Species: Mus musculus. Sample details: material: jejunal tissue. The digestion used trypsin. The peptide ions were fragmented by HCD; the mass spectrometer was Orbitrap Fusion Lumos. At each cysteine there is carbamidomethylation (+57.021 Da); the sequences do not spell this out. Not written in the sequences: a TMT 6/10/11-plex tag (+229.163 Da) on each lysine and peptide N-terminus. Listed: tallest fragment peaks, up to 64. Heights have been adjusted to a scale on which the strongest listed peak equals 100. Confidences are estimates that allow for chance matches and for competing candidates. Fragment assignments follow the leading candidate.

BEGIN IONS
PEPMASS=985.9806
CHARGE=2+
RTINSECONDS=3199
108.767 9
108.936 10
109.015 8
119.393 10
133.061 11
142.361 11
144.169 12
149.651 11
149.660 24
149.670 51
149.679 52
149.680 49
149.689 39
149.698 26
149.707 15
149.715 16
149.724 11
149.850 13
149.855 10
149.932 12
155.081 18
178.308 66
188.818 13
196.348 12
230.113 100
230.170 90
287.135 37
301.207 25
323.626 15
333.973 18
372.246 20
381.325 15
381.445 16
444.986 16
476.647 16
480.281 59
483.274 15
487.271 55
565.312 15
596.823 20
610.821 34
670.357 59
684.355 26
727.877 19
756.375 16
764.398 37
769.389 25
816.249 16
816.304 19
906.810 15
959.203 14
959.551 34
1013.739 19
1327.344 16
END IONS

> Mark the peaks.
133.061 = y1 +N, 230.113 = y2 +P, 287.135 = y3 +G, 301.207 = b1 +A, 372.246 = b2 +A, 487.271 = b3 +D, 959.551 = b5 +KD, 610.821 = b7++ +TC, 684.355 = b8++ +F, 727.877 = b9++ +S, 769.389 = b10-H2O++, 230.170 = whole tag

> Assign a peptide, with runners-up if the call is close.
1) AADKDTCFSTEGPN (0.99)